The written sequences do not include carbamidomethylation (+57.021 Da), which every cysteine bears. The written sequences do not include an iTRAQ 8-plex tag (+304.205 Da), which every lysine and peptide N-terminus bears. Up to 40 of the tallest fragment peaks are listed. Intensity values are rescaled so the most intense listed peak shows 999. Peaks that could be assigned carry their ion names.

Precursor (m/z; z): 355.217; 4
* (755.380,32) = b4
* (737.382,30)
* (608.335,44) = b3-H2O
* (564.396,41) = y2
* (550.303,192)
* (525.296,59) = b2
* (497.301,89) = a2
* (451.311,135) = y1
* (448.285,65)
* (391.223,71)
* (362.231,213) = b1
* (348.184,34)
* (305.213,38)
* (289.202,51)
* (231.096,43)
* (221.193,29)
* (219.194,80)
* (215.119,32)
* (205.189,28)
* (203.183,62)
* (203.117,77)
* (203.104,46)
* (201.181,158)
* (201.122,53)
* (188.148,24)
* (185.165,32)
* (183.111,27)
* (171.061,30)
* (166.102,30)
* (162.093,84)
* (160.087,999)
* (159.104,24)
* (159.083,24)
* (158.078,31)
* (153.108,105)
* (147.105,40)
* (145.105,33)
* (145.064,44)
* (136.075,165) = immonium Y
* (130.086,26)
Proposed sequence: GYTEVLK, high
Elemental formula: C51[13C]14H108N14[15N]2O18 | Cleavages seen: 5 of 6 | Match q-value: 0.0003 | Protein's organism: Mus musculus | Measured neutral mass: 1416.839 Da | Residues whose order the peaks leave open: T3-E4

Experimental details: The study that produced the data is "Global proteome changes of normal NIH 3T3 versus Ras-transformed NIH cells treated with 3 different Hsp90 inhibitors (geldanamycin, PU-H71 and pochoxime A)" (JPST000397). Sample origin: Mus musculus. Experimental condition: material: cultured fibroblast cells; time: 24 h treatment; medium: DMEM with 10% fetal bovine serum; mixed in run: normal NIH-3T3 and Ras-transformed NIH-3T3 cells treated with vehicle (DMSO), geldanamycin, PU-H71 or pochoxime A. The proteins had been digested by trypsin. Mass spectrometer: TripleTOF 5600.